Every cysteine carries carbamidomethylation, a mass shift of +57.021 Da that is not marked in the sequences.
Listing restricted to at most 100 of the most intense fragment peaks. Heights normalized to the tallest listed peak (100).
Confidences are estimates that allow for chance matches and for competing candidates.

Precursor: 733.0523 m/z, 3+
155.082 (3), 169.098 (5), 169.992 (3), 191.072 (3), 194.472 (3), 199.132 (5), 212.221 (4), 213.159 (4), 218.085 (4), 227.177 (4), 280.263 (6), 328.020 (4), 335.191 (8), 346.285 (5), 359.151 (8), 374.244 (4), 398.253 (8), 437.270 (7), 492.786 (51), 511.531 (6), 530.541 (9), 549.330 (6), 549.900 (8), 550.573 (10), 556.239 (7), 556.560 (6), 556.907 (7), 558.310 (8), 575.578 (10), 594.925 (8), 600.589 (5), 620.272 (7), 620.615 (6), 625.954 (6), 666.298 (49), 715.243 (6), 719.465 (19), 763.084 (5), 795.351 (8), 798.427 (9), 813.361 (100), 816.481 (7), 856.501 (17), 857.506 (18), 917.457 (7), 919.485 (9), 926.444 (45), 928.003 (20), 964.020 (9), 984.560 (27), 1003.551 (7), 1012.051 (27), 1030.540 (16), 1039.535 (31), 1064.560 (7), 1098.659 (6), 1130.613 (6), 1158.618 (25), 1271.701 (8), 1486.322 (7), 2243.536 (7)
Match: [+43.0058]-MPAFLRSALQILFSEDSTK [0.99]
Mods: carbamylation on the N-terminus; Precursor mass error: +4.6 ppm; Source protein: U3 small nucleolar RNA-associated protein 4 homolog (UTP4, Q969X6); Species: Homo sapiens; Measured neutral mass: 2196.135 Da
Marked peaks: 169.098: internal PA; 227.177: internal IL; 335.191: y3; 374.244: internal ILF; 666.298: y6; 795.351: y7-H2O; 813.361: y7; 917.457: b8; 919.485: y16-NH3²⁺; 926.444: y8; 928.003: y16²⁺; 1003.551: y18-NH3²⁺; 1012.051: y18²⁺; 1030.540: b9; 1039.535: y9; 1130.613: a10; 1158.618: b10; 1271.701: b11

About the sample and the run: Sample species: Homo sapiens. Experimental condition: strain: U2OS; treatment: hydroxyurea; time: 2 h; extract: His10-SUMO-2 conjugate purification (denaturing). The proteins had been digested by trypsin. Method used for fragmentation: HCD.